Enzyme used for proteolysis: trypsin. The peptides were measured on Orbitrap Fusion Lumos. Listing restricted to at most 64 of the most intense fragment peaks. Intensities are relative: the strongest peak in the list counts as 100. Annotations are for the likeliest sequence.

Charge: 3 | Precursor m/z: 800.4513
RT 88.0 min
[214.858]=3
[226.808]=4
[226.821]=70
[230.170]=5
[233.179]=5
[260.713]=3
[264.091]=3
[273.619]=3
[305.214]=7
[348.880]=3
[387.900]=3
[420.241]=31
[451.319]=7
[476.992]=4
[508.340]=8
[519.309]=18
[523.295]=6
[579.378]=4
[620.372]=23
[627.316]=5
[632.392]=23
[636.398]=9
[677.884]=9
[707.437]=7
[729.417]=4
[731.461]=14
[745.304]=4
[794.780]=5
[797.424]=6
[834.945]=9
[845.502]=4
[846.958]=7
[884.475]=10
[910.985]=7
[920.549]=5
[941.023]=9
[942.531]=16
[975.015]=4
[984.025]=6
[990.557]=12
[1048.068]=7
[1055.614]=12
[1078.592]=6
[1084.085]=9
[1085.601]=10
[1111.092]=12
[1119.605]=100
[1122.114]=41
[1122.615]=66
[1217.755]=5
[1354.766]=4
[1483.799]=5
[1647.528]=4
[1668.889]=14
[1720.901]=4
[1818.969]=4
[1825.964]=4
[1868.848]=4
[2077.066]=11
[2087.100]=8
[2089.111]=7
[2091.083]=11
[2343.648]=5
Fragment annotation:
420.24 b1
632.39 b3
519.31 b2
731.46 b4
1668.89 y15
990.56 y18++
884.48 y16++
941.02 y17++
677.88 y12++
636.40 y4
834.95 y15++
508.34 y2
707.44 y5
451.32 y1
305.21 whole tag
920.55 y8
1217.76 y11
794.78 prec-NH3+++
1483.80 y13
1354.77 y12
579.38 y3
845.50 b5
Rank 1: [TMTpro]-DVIVNAEDAIIGGVAGAGK[TMTpro] with a sodium ion in place of a proton (+21.982 Da) (unlocalised)
Confidence: very likely
Protein match: Acyl-coenzyme A dehydrogenase (Bd2174, Q6ML47); Protein positions: 352-370; Species: Bdellovibrio bacteriovorus; Measured neutral mass: 2398.332 Da